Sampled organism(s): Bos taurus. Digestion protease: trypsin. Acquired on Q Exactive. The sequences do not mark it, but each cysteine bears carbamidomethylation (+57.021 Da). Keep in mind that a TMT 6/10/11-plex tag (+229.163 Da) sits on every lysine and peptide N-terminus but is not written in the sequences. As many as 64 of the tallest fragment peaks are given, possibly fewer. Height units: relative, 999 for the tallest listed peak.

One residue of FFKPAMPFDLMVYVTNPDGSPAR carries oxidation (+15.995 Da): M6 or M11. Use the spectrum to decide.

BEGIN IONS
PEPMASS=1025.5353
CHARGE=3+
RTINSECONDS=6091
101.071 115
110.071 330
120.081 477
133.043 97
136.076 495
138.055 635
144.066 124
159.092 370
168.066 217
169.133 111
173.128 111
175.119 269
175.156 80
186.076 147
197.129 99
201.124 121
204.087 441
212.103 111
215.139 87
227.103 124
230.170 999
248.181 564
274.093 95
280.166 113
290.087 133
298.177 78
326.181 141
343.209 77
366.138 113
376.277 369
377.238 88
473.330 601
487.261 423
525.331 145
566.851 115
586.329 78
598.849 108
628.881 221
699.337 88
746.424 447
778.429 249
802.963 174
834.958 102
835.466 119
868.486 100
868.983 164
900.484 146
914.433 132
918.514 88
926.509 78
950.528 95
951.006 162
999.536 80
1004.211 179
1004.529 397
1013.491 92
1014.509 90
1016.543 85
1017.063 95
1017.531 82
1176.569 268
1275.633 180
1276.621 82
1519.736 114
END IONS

ion(s): b6^2 at 598.849, b9^2 at 778.429 and b10^2 at 834.958 | fits: M6 | does not fit: M11. The modified site is M6, giving FFKPAM(+15.99)PFDLMVYVTNPDGSPAR.

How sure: almost certain
Ion assignments: 175.119 y1 | 343.209 y3 | 487.261 y5 | 699.337 y7 | 914.433 y9 | 1176.569 y11 | 1275.633 y12 | 377.238 b1 | 525.331 b5^2 | 598.849 b6^2 | 778.429 b9^2 | 834.958 b10^2 | 900.484 b11^2 | 326.181 y3-NH3 | 120.081 imm(F) | 136.076 imm(Y) | 230.170 cleaved tag | 835.466 b10^2+i